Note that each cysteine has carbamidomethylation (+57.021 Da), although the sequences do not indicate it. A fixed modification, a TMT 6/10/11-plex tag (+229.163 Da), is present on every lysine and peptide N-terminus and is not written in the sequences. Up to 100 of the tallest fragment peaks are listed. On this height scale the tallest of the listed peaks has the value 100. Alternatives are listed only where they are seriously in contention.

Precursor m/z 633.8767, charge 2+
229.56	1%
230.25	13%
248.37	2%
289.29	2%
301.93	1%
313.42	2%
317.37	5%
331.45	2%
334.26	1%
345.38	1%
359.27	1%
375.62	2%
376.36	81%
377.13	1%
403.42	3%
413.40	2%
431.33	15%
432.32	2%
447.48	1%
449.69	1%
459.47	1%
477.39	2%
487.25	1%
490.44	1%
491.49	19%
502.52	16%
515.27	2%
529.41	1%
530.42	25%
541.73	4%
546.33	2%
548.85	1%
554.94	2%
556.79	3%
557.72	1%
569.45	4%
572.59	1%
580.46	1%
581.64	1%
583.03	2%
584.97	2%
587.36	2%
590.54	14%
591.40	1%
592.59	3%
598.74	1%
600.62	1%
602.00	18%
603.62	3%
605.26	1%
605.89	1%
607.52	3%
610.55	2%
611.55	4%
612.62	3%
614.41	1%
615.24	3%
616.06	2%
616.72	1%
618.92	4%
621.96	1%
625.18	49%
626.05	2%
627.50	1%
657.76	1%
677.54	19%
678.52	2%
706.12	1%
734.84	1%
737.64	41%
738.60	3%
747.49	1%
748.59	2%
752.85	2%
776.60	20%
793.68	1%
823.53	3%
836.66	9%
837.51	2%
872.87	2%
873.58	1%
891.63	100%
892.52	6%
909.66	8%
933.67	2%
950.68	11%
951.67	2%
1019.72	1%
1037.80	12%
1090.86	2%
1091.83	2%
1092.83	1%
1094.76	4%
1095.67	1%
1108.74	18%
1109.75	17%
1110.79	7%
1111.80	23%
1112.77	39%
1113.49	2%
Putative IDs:
1. SNVFVDK	secure, 99%
Modified residues: only the fixed ones | Molecular formula: C52[13C]8H97N11[15N]2O16 | Mass error: +0.2 ppm | Bond coverage: 6 of 6 | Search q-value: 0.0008 | Neutral mass: 1265.739 Da
Ion assignments:
| m/z | ion |
|---|---|
| 891.63 | b6 |
| 376.36 | y1 |
| 625.18 | parent-H2O²⁺ |
| 737.64 | y4 |
| 530.42 | b3 |
| 776.60 | b5 |
| 677.54 | b4 |
| 491.49 | y2 |
| 502.52 | a3 |
| 431.33 | b2 |
| 590.54 | y3 |
| 950.68 | y6 |
| 836.66 | y5 |
| 892.52 | b6 iso1 |
| 317.37 | b1 |
| 738.60 | y4 iso1 |
| 403.42 | a2 |
| 289.29 | a1 |
| 413.40 | b2-H2O |
| 678.52 | b4 iso1 |
| 837.51 | y5 iso1 |
| 432.32 | b2 iso1 |
| 951.67 | y6 iso1 |
| 591.40 | y3 iso1 |

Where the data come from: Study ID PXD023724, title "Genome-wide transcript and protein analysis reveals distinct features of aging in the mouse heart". Origin (species): Mus musculus. Sample details: strain: Diversity Outbred; material: heart; mixed in run: 10 mice of ages 6, 12 and 18 months, both sexes. Protease for the digest: trypsin. Instrument: Orbitrap Fusion; fragmentation: CID. Fragments were measured at unit resolution, so match them within 0.5 m/z.